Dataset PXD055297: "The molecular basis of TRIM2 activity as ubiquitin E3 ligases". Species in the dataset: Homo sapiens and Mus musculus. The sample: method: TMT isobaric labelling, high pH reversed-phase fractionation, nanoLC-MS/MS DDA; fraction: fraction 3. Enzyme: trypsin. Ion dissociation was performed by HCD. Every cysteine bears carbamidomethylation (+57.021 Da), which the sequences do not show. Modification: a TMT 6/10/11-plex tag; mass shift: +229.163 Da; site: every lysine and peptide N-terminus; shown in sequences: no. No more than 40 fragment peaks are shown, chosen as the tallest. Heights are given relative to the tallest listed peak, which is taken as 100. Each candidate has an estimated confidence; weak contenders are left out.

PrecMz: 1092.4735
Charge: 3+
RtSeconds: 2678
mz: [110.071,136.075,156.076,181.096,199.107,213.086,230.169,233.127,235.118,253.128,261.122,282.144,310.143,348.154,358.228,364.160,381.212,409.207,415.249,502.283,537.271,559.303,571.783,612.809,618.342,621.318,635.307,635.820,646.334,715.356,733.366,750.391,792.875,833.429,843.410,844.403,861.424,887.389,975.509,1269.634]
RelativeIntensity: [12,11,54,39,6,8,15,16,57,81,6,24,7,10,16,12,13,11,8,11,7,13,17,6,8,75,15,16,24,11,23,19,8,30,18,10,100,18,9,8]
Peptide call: QGSGSSQPM[Oxidation]EVQEGYGFGSDDPYSSAEPH (confidence 0.85) or something unlisted (confidence 0.15)
Precursor error: +4.6 ppm
Bond coverage: 10 of 28
Protein's organism: Mus musculus
Neutral mass: 3274.399 Da
Specificity: one end was not made by the enzyme
Residues whose order the peaks leave open: P8-D21, P22-E27
Annotated peaks:
immonium H	110.071
immonium Y	136.075
y1	156.076
int. DP	213.086
intact tag	230.169
int. PY-CO	233.127
y2-H2O	235.118
y2	253.128
int. PY	261.122
int. PYS	348.154
b1	358.228
y3-H2O	364.160
b2	415.249
b3	502.283
b4	559.303
a5	618.342
b5	646.334
b6-H2O	715.356
b6	733.366
a7	833.429
b7-H2O	843.410
b7-NH3	844.403
b7	861.424
y8	887.389